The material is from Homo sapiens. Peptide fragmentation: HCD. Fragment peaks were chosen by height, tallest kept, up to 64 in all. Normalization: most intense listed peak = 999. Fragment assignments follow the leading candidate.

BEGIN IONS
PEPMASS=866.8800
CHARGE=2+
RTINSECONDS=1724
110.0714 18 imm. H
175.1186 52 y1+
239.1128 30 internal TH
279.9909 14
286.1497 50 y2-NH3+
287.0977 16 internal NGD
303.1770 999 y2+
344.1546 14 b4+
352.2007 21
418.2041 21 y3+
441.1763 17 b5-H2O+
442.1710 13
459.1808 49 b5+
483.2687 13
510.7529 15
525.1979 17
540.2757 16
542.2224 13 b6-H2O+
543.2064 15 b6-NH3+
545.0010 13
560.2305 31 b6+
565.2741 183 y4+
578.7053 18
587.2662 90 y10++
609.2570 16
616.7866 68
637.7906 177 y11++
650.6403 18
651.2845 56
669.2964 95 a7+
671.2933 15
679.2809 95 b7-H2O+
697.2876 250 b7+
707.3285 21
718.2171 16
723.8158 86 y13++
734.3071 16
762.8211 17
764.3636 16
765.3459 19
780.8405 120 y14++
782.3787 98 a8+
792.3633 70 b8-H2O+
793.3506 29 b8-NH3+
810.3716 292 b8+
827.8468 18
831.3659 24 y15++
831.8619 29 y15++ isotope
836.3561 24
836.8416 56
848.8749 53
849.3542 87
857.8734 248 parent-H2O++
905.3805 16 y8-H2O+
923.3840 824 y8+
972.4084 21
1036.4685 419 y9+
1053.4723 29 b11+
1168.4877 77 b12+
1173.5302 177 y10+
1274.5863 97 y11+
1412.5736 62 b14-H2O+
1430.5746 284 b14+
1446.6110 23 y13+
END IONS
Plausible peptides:
* ATNGDTHLGGEDFDQR	0.99
Modified residues: none; Theoretical neutral mass: 1731.7449 Da; Explained intensity: 89%; Bonds covered: 13 of 15; Source protein: Endoplasmic reticulum chaperone BiP (HSPA5, P11021); Position in protein: 246-261; Taxon: Homo sapiens; Measured neutral mass: 1731.745 Da; Stretches of unproven order: G9-E11